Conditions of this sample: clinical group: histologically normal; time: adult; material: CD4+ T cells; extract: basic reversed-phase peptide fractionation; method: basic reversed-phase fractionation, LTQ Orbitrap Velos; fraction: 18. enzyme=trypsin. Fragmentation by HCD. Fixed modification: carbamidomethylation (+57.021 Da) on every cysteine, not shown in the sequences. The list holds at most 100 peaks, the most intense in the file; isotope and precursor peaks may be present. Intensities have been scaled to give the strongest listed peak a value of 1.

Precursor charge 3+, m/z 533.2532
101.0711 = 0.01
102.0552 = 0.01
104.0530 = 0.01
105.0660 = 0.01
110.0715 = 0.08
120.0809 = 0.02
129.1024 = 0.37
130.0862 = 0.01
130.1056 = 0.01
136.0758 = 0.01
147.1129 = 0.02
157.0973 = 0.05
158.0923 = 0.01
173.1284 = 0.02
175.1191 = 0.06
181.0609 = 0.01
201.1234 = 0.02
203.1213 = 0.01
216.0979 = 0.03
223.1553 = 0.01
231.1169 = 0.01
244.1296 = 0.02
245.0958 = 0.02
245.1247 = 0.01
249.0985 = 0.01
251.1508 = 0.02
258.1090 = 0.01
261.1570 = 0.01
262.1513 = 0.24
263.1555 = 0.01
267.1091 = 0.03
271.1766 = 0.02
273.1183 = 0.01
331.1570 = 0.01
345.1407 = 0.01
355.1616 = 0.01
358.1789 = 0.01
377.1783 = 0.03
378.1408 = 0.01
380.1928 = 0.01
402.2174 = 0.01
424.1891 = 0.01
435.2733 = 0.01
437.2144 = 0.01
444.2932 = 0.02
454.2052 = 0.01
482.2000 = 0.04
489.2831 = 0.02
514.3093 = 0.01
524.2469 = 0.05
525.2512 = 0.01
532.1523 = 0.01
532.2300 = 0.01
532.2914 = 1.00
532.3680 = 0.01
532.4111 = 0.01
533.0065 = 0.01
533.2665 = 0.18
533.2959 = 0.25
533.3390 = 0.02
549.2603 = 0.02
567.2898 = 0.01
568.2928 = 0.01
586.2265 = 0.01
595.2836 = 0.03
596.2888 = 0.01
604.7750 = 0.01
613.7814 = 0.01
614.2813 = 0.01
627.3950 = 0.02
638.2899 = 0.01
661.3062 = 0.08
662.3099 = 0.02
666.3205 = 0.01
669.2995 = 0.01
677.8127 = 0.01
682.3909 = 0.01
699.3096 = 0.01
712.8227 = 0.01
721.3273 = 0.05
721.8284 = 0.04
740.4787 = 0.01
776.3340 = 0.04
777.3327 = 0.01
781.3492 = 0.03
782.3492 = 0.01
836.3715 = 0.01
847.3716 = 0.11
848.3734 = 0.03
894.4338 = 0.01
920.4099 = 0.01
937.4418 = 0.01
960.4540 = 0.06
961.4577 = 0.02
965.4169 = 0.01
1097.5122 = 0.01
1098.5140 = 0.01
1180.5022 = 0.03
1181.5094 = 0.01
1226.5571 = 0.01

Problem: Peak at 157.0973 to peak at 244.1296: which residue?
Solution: The spacing of 87.0323 matches serine (S), whose residue mass is 87.0320.

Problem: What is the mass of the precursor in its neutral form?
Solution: 1596.738 Da, which is the difference m/z − 1.00728 multiplied by 3.

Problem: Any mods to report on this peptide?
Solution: Affirmative: carbamylation on the N-terminus.

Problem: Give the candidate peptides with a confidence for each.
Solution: (carb)-ISQEHLADHFDSR 99%

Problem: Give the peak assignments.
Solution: imm(Q) = 101.0711; imm(E) = 102.0552; imm(H) = 110.0715; imm(F) = 120.0809; a1 = 129.1024; a1 iso1 = 130.1056; b1 = 157.0973; y1-NH3 = 158.0923; y1 = 175.1191; int. SQ = 216.0979; int. HL-CO = 223.1553; b2 = 244.1296; y2-NH3 = 245.1247; int. EH-H2O = 249.0985; int. HL = 251.1508; int. QE = 258.1090; y2 = 262.1513; y2 iso1 = 263.1555; int. EH = 267.1091; y5++ = 331.1570; int. SQE = 345.1407; b3-NH3 = 355.1616; y3 = 377.1783; int. EHL = 380.1928; y7++ = 424.1891; int. HLAD = 437.2144; int. SQEH = 482.2000; y4 = 524.2469; y4 iso1 = 525.2512; y9++ = 549.2603; y10-H2O++ = 604.7750; y10++ = 613.7814; y10++ iso1 = 614.2813; b5 = 638.2899; y5 = 661.3062; y5 iso1 = 662.3099; y11-NH3++ = 669.2995; y11++ = 677.8127; y12++ = 721.3273; y12++ iso1 = 721.8284; y6 = 776.3340; y6 iso1 = 777.3327; y7 = 847.3716; y7 iso1 = 848.3734; b8-NH3 = 920.4099; b8 = 937.4418; y8 = 960.4540; y8 iso1 = 961.4577; y9 = 1097.5122; y9 iso1 = 1098.5140; y10 = 1226.5571

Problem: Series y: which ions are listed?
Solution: y1, y2, y3, y4, y5, y6, y7, y8, y9, y10, y11 and y12.